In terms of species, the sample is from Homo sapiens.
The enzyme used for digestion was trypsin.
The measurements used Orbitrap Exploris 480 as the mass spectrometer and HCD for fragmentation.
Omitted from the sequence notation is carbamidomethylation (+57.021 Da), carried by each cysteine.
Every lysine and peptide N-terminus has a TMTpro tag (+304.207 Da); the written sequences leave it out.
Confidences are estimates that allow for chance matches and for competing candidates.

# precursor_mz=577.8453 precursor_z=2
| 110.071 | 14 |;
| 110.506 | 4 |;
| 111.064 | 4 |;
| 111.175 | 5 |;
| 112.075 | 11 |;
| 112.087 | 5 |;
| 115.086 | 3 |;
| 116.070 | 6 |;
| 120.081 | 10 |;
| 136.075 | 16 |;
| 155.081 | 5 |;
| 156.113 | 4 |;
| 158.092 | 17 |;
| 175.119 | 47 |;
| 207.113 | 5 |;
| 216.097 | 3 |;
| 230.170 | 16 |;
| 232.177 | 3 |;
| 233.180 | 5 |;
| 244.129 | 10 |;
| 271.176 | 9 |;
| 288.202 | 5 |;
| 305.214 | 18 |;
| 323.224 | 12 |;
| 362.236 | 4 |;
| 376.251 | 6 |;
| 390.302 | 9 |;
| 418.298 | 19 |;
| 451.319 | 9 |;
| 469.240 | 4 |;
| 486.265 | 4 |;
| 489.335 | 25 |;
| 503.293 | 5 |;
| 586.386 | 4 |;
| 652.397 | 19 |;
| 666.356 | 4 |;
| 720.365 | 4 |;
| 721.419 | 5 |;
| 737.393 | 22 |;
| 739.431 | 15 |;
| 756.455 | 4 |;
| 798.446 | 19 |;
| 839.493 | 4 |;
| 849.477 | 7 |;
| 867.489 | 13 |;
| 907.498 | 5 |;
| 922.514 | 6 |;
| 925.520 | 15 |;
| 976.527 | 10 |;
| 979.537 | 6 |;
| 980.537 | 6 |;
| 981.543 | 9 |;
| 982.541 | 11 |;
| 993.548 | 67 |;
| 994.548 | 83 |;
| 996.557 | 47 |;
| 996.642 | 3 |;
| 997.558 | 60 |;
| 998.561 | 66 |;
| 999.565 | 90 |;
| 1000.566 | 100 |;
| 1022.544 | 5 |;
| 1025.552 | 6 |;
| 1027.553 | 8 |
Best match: IAYSQLR
Est. probability: 0.99
Mods: only the fixed ones
Matched intensity: 26%
Bonds covered: 6 of 6
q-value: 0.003
Protein: Fibronectin (FN1, P02751)
Position in protein: 509-515
Termini: one end was not made by the enzyme
Order not fixed by the main ion series: none
Peak assignments:
  112.087 imm R-NH3
  136.075 imm Y
  158.092 y1-NH3
  175.119 y1
  271.176 y2-NH3
  288.202 y2
  305.214 cleaved tag
  390.302 a1
  418.298 b1
  486.265 y4-NH3
  489.335 b2
  503.293 y4
  652.397 b3
  666.356 y5
  720.365 y6-NH3
  721.419 b4-H2O
  737.393 y6
  739.431 b4
  839.493 a5
  849.477 b5-H2O
  867.489 b5